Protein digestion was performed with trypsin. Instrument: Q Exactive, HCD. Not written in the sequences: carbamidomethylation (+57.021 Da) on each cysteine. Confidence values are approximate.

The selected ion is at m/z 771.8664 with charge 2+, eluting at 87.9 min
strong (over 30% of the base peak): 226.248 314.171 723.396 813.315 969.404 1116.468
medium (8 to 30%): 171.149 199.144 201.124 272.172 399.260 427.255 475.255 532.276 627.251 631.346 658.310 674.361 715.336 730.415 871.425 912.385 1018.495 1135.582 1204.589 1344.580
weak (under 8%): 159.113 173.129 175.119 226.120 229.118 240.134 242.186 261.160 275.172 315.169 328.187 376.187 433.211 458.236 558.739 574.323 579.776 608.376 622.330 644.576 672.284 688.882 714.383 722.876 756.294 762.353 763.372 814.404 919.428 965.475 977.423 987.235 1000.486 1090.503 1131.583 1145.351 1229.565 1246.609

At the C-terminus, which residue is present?
That is lysine (K).

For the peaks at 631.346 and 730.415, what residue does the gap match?
Difference 99.069, in line with valine (V) (residue mass 99.068).

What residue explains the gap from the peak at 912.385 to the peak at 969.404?
For a gap of 57.019, the match is glycine (G), with residue mass 57.021.

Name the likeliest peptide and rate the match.
VVDLFGVGEANS[Phospho]QK [99%]

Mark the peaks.
275.172 -> y2 | 627.251 -> y5 | 756.294 -> y6 | 813.315 -> y7 | 912.385 -> y8 | 969.404 -> y9 | 1116.468 -> y10 | 558.739 -> y10(2+) | 1229.565 -> y11 | 1344.580 -> y12 | 199.144 -> b2 | 314.171 -> b3 | 427.255 -> b4 | 574.323 -> b5 | 631.346 -> b6 | 730.415 -> b7 | 458.236 -> y4-H3PO4 | 658.310 -> y6-H3PO4 | 715.336 -> y7-H3PO4 | 814.404 -> y8-H3PO4 | 871.425 -> y9-H3PO4 | 1018.495 -> y10-H3PO4 | 1131.583 -> y11-H3PO4 | 1246.609 -> y12-H3PO4 | 171.149 -> a2 | 399.260 -> a4 | 722.876 -> precursor-H3PO4(2+) | 201.124 -> internal-DL-CO | 229.118 -> internal-DL | 261.160 -> internal-LF | 328.187 -> internal-VDL | 376.187 -> internal-DLF | 433.211 -> internal-DLFG | 475.255 -> internal-VDLF

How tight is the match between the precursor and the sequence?
With a calculated m/z of 771.8636, the error comes to +3.6 ppm.

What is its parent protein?
Dual specificity protein phosphatase 1B (DSPTP1B, Q9M8K7), residues 4 to 17 (shared; other genes: 2).

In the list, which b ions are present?
b2, b3, b4, b5, b6 and b7.